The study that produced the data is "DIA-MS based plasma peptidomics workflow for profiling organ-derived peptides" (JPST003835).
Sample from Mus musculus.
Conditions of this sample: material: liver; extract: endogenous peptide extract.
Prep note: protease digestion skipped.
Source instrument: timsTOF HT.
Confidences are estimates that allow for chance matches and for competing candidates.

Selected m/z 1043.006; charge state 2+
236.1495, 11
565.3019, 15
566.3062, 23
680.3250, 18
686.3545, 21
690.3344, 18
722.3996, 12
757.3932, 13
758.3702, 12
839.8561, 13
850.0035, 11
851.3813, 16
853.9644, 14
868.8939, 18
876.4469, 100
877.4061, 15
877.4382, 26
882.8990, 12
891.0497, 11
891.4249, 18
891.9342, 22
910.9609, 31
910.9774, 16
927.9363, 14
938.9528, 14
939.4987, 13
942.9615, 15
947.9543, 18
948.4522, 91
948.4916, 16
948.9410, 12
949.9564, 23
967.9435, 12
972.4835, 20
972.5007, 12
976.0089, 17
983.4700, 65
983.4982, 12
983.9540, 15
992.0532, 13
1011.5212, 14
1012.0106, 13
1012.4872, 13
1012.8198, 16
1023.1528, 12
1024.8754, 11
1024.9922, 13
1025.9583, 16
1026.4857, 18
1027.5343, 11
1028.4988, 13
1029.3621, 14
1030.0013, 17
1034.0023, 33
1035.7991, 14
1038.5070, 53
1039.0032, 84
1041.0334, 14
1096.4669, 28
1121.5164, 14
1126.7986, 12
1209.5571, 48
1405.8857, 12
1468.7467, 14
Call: SNRSGM[Oxidation]TTGSTLPVDGGFLAT (fairly high)
PTMs: oxidation on M6; Matched intensity: 30%; Bonds covered: 8 of 20; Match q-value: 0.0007; Source protein: L-xylulose reductase (Dcxr, Q91X52); Position in protein: 224-244
Peak annotations:
| m/z | ion |
|---|---|
| 565.3019 | y6 |
| 680.3250 | y7 |
| 851.3813 | b8 |
| 876.4469 | y9 |
| 882.8990 | b18-17^2 |
| 891.4249 | b18^2 |
| 891.9342 | b18^2 M+1 |
| 938.9528 | b19-18^2 |
| 947.9543 | b19^2 |
| 983.4700 | b20^2 |
| 1034.0023 | precursor-18^2 |
| 1096.4669 | b11 |
| 1209.5571 | b12 |